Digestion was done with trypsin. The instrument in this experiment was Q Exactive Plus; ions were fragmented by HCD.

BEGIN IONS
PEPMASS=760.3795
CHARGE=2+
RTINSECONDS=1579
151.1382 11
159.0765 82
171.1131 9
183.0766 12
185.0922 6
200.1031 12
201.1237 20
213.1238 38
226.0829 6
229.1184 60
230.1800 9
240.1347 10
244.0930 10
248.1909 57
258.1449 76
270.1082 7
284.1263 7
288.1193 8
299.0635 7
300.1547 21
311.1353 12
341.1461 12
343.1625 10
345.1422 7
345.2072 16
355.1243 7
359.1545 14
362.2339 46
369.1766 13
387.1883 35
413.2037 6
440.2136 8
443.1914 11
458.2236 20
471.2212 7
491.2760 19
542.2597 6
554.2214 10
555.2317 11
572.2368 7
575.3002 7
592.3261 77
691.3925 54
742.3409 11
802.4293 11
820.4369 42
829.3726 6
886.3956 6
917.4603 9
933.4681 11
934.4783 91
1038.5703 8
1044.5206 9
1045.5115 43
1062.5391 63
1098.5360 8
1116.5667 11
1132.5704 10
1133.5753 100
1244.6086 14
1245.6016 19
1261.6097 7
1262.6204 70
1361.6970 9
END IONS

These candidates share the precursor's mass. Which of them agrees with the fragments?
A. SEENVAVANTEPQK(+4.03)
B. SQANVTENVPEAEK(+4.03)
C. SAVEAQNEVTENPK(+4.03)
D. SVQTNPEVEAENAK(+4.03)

C, that is, SAVEAQNEVTENPK(+4.03).

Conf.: near certain, 99%
Peaks accounted for: y10 at 1133.5753, y8 at 934.4783, b2 at 159.0765, y5 at 592.3261, b3 at 258.1449, y11 at 1262.6204, y9 at 1062.5391, internal VE at 229.1184, y2 at 248.1909, y6 at 691.3925, y3 at 362.2339, y9-NH3 at 1045.5115, y7 at 820.4369, b4 at 387.1883, internal AVE at 300.1547, b5 at 458.2236, internal VT at 201.1237, y11-NH3 at 1245.6016, y4 at 491.2760, y3-NH3 at 345.2072, y11-H2O at 1244.6086, b4-H2O at 369.1766, internal AQ at 200.1031, internal ENP at 341.1461, y1 at 151.1382, internal EAQN at 443.1914, y7-H2O at 802.4293, b3-H2O at 240.1347, internal NEV at 343.1625, internal NE at 244.0930, internal AV at 171.1131, y9-H2O at 1044.5206, y8-NH3 at 917.4603, y12 at 1361.6970, y2-H2O at 230.1800, b5-H2O at 440.2136, internal QNEV at 471.2212, internal TEN at 345.1422, y5-NH3 at 575.3002, b8 at 829.3726, internal NE-H2O at 226.0829